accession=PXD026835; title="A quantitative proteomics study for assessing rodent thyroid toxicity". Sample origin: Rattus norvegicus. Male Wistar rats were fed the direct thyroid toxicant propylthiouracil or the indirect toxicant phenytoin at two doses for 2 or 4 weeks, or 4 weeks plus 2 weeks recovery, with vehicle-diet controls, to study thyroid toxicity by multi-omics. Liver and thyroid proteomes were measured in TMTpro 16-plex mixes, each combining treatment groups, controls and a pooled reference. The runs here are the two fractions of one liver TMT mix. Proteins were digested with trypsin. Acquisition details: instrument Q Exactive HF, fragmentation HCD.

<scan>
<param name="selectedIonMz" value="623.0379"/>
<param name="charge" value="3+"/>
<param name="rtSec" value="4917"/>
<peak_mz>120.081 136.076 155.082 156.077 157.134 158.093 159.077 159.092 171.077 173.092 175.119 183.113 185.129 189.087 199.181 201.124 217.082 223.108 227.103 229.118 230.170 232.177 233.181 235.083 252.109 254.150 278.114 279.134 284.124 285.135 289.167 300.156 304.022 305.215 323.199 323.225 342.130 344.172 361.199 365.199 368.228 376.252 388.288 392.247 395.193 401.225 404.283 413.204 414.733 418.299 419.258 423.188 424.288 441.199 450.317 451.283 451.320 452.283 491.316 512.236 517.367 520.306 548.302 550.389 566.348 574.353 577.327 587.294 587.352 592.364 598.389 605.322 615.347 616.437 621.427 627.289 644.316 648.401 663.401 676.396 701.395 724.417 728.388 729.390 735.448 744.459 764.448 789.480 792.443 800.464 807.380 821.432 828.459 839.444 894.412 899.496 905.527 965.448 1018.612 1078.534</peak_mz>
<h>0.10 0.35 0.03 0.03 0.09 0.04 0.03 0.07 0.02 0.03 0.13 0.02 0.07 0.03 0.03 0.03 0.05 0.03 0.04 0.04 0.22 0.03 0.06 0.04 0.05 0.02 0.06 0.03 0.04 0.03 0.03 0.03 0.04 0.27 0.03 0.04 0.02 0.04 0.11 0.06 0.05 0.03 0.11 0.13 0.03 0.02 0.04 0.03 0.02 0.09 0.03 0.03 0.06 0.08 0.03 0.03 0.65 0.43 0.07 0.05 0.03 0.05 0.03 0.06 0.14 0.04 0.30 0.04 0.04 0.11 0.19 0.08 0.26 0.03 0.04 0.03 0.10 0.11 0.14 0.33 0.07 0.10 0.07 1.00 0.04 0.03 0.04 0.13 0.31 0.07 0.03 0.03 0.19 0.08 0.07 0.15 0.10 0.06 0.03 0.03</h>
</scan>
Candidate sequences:
1. [TMTpro]-SVTAELLNHFK[TMTpro] (0.99)
PTMs: a TMTpro tag on the N-terminus and a TMTpro tag on K11
Calculated monoisotopic mass: 1866.0860 Da
Error: +3.1 ppm
Share of listed intensity explained: 24%
From protein: Ethanolamine-phosphate cytidylyltransferase (Pcyt2, O88637)
Fragment matches:
y1 451.320
y2 598.389
y3 735.448
y3++ 368.228
b1 392.247
b2 491.316
b3 592.364
b4 663.401
b5 792.443
b6 905.527
b7 1018.612
b3-H2O 574.353
a5 764.448
Imm-F 120.081
tag ion 305.215